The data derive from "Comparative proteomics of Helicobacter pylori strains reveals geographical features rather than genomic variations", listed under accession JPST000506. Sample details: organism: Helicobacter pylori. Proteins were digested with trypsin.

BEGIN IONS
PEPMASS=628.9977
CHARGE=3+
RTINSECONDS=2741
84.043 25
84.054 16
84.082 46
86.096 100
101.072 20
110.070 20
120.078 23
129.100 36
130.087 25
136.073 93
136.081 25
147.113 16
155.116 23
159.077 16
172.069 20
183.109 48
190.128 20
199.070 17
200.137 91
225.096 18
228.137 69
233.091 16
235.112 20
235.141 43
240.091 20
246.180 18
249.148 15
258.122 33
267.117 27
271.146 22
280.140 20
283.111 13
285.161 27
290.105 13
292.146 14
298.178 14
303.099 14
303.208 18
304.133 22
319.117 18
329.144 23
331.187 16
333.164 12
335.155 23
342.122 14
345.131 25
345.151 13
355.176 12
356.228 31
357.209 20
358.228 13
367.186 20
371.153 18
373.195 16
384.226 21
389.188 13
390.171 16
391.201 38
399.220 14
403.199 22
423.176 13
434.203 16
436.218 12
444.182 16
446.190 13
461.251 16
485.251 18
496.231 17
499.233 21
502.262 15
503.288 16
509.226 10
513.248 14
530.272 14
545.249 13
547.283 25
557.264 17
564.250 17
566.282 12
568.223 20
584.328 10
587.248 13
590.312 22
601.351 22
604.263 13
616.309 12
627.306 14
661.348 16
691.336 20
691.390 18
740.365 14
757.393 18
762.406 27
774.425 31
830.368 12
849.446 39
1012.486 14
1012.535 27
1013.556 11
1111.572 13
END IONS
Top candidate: NIYVGNLVYSATSEQVK [near certain, 99%]
Modified residues: none; Formula: C84H133N21O28; Calculated mass: 1883.9629 Da; Mass error: +4.4 ppm; Explained intensity: 34%; Cleavages seen: 11 of 16; Residues whose order the peaks leave open: N1-I2, V4-G5, N6-L7, A11-T12, E14-Q15
Annotation: 84.08 (imm K-NH3), 86.10 (imm L/I), 101.07 (imm Q), 130.09 (y1-NH3), 147.11 (y1), 200.14 (a2), 228.14 (b2), 246.18 (y2), 285.16 (GNL internal), 357.21 (y3-NH3), 373.20 (y7-NH3++), 384.23 (VGNL internal), 391.20 (b3), 446.19 (TSEQ internal), 503.29 (y4), 530.27 (b5-NH3), 547.28 (b5), 590.31 (y5), 661.35 (y12-NH3++), 757.39 (b7-NH3), 762.41 (y7), 774.43 (b7), 849.45 (y8), 1012.49 (y9), 1111.57 (y10)